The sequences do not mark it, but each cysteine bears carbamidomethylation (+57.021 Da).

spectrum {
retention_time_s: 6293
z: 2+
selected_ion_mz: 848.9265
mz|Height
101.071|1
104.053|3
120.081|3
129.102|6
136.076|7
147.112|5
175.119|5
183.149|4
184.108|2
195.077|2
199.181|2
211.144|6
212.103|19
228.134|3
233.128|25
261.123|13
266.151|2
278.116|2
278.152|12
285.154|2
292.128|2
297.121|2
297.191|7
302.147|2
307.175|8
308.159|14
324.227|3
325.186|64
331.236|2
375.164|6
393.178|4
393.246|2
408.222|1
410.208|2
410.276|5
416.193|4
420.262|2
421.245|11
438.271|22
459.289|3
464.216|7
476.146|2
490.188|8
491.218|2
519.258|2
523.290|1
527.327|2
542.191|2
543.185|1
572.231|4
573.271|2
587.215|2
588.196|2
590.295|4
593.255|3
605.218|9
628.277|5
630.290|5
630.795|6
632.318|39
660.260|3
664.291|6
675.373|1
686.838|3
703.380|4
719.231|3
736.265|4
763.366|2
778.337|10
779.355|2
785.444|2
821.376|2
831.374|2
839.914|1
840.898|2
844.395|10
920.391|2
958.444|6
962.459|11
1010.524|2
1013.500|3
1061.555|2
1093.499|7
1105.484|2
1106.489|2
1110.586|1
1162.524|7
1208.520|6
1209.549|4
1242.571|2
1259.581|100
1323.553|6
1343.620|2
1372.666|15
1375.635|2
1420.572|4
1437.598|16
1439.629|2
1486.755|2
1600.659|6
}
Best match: NPILPGFNPDPSICR
Probability correct: 70%
Competing matches: NPLLPGFNPDPSICR, 25%
The sequence fits with Ile and with Leu.
Measured neutral mass: 1695.838 Da
Marked peaks (first sequence): {"1259.581": "y11", "325.186": "b3", "632.318": "y5", "438.271": "b4", "212.103": "b2", "1372.666": "y12", "308.159": "b3-NH3", "421.245": "b4-NH3", "844.395": "y7", "307.175": "b3-H2O", "297.191": "a3", "1162.524": "y10", "630.795": "y11^2 isotope", "211.144": "PI internal", "958.444": "y8", "175.119": "y1", "630.290": "y11^2", "410.276": "a4", "183.149": "PI-CO internal", "416.193": "PGFN internal", "686.838": "y12^2", "120.081": "immonium F", "324.227": "PIL internal", "420.262": "b4-H2O", "302.147": "PGF internal", "184.108": "a2", "195.077": "b2-NH3", "839.914": "parent-H2O^2"}

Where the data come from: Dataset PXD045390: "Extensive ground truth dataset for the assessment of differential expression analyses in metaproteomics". Digest: trypsin. The instrument was Orbitrap Exploris 480, and the fragmentation method was HCD.